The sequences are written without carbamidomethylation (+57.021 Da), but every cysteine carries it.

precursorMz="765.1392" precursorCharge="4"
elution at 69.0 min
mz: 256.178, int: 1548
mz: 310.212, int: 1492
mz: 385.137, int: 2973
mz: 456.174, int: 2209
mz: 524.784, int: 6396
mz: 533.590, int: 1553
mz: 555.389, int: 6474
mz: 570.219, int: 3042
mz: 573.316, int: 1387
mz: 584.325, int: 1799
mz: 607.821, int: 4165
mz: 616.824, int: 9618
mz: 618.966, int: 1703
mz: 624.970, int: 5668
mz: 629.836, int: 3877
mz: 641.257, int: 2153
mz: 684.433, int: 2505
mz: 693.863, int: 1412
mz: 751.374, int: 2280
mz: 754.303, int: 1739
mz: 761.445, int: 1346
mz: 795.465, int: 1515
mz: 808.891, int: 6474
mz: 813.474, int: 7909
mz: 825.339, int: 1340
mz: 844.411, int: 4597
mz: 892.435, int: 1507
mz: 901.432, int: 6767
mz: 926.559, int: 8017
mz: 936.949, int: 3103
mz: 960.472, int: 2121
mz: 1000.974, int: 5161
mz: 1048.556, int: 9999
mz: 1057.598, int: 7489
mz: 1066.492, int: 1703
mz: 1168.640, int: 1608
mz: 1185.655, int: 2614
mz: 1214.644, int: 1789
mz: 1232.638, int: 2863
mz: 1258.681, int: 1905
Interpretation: VRPGITHATDPSPGDDANAQMLEEPLVVK - 0.99
Molecular formula: C131H213N37O45S | Monoisotopic mass: 3056.5237 Da | Share of listed intensity explained: 89% | Cleavages seen: 16 of 28 | Source protein: non-specific serine/threonine protein kinase (ROP33, S8GP43) | Observed mass: 3056.528 Da
Peak assignments:
mz: 256.178, int: 1548 [b2]
mz: 310.212, int: 1492 [PLV internal]
mz: 385.137, int: 2973 [PGDD internal]
mz: 456.174, int: 2209 [PGDDA internal]
mz: 524.784, int: 6396 [b10++]
mz: 533.590, int: 1553 [n/a]
mz: 555.389, int: 6474 [y5]
mz: 570.219, int: 3042 [PGDDAN internal]
mz: 573.316, int: 1387 [b11++]
mz: 584.325, int: 1799 [y10-H2O++]
mz: 607.821, int: 4165 [b12-H2O++]
mz: 616.824, int: 9618 [b12++]
mz: 618.966, int: 1703 [n/a]
mz: 624.970, int: 5668 [b19+++]
mz: 629.836, int: 3877 [n/a]
mz: 641.257, int: 2153 [n/a]
mz: 684.433, int: 2505 [y6]
mz: 693.863, int: 1412 [b14++]
mz: 751.374, int: 2280 [b15++]
mz: 754.303, int: 1739 [n/a]
mz: 761.445, int: 1346 [b7]
mz: 795.465, int: 1515 [y7-H2O]
mz: 808.891, int: 6474 [b16++]
mz: 813.474, int: 7909 [y7]
mz: 825.339, int: 1340 [n/a]
mz: 844.411, int: 4597 [b17++]
mz: 892.435, int: 1507 [b18-H2O++]
mz: 901.432, int: 6767 [b18++]
mz: 926.559, int: 8017 [y8]
mz: 936.949, int: 3103 [b19++]
mz: 960.472, int: 2121 [n/a]
mz: 1000.974, int: 5161 [b20++]
mz: 1048.556, int: 9999 [b10]
mz: 1057.598, int: 7489 [y9]
mz: 1066.492, int: 1703 [b21++]
mz: 1168.640, int: 1608 [y10-NH3]
mz: 1185.655, int: 2614 [y10]
mz: 1214.644, int: 1789 [b12-H2O]
mz: 1232.638, int: 2863 [b12]
mz: 1258.681, int: 1905 [n/a]

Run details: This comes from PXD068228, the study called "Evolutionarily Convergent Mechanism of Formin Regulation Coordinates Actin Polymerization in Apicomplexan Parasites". Derived from Toxoplasma gondii ME49. The sample: strain: ME49; extract: in-gel tryptic digest. Peptides were produced with trypsin as the protease. Spectra from Orbitrap Eclipse.